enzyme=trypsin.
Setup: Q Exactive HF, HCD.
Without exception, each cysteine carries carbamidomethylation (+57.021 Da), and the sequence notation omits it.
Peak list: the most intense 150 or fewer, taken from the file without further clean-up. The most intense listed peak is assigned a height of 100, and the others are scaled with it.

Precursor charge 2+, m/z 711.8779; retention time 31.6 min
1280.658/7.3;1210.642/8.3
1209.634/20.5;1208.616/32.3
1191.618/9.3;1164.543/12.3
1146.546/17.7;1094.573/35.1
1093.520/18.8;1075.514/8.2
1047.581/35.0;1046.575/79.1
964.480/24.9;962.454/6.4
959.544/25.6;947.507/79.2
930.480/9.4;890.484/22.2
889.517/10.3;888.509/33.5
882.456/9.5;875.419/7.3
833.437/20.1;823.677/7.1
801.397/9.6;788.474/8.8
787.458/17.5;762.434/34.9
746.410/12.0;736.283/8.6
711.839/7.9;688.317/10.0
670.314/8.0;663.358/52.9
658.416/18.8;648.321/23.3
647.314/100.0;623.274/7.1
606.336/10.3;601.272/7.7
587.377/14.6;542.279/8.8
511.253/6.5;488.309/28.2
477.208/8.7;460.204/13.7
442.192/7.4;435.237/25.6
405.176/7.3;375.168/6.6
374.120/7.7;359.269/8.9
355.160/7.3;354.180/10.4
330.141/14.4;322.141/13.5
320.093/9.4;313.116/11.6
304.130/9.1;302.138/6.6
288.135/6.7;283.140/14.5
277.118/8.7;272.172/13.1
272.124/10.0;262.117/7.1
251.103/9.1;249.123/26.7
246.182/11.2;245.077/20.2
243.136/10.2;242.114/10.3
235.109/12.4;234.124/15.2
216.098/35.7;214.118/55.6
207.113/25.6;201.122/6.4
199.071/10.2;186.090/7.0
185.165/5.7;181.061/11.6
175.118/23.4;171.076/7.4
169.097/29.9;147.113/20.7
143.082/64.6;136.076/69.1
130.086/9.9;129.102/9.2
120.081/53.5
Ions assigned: 129.10 [y1-H2O]; 130.09 [y1-NH3]; 136.08 [Imm-Y]; 143.08 [b2]; 147.11 [y1]; 214.12 [b3]; 246.18 [y2]; 302.14 [internal ATE]; 304.13 [internal AYS-H2O]; 322.14 [internal AYS]; 359.27 [y3]; 488.31 [y4]; 587.38 [y5]; 658.42 [y6]; 787.46 [y7]; 888.51 [y8]; 889.52 [y8 M+1]; 959.54 [y9]; 1046.58 [y10]; 1047.58 [y10 M+1]; 1191.62 [y11-H2O]
Call: AAAYSATEAVELVK, probability 99%
Modifications: none | Chemical formula: C63H103N15O22 | Error: +0.7 ppm | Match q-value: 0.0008 | Neutral mass: 1421.741 Da